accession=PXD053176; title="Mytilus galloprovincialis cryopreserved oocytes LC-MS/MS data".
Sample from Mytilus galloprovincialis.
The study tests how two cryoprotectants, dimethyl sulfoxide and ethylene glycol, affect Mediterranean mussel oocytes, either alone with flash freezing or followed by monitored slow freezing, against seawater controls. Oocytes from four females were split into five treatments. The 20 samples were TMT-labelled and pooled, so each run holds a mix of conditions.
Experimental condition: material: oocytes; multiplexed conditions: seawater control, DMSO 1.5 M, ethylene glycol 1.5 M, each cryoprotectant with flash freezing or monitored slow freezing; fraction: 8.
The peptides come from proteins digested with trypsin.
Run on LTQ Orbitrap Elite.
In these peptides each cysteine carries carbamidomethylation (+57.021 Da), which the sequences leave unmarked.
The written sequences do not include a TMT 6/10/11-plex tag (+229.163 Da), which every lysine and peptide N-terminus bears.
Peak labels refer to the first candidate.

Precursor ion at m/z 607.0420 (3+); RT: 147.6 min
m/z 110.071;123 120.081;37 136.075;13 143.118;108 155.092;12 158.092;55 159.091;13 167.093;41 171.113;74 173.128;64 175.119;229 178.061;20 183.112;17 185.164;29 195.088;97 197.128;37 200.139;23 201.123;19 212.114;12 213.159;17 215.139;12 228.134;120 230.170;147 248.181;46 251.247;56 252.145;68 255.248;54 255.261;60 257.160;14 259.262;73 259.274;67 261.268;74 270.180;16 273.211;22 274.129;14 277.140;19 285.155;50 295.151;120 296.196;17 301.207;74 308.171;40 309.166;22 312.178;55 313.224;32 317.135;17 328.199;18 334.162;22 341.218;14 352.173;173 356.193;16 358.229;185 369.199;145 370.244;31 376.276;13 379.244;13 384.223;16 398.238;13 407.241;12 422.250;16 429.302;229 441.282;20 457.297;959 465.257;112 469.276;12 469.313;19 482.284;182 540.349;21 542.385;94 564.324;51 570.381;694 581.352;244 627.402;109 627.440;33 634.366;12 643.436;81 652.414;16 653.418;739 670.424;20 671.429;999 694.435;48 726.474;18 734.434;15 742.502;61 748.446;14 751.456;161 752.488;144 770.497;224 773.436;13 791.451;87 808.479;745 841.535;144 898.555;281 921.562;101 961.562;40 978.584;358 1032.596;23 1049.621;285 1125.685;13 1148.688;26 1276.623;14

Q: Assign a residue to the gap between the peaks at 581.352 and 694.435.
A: Observed difference: 113.083. Matching residue: leucine or isoleucine (L/I). Residue mass: 113.084.

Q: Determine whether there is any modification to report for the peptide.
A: No modifications to list.

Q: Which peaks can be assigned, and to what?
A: 175.12 = y1 +R, 312.18 = y2 +H, 369.20 = y3 +G, 482.28 = y4 +L, 581.35 = y5 +V, 694.44 = y6 +I, 751.46 = y7 +G, 808.48 = y8 +G, 921.56 = y9 +L, 978.58 = y10 +G, 1049.62 = y11 +A, 1148.69 = y12 +V, 301.21 = b1 +A, 358.23 = b2 +G, 457.30 = b3 +V, 570.38 = b4 +I, 671.43 = b5 +T, 770.50 = b6 +V, 841.54 = b7 +A, 898.56 = b8 +G, 1125.69 = b11 +LGG, 158.09 = y1-NH3, 295.15 = y2-NH3, 352.17 = y3-NH3, 465.26 = y4-NH3, 564.32 = y5-NH3, 734.43 = y7-NH3, 791.45 = y8-NH3, 961.56 = y10-NH3, 1032.60 = y11-NH3, 653.42 = b5-H2O, 752.49 = b6-H2O, 273.21 = a1, 429.30 = a3, 542.39 = a4, 643.44 = a5, 742.50 = a6, 143.12 = int. VA-CO, 167.09 = int. GH-CO, 171.11 = int. VA, 173.13 = int. TV-CO, 183.11 = int. TV-H2O, 185.16 = int. VI-CO, 195.09 = int. GH, 197.13 = int. IT-H2O, 201.12 = int. TV, 213.16 = int. VI, 215.14 = int. IT, 228.13 = int. VAG, 270.18 = int. GVI, 285.16 = int. GLGG, 308.17 = int. LGH, 341.22 = int. VAGL, 407.24 = int. VLGH, 110.07 = imm. H, 230.17 = intact tag

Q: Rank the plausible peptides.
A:
1. AGVITVAGLGGIVLGHR: 99%

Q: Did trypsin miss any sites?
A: There are none.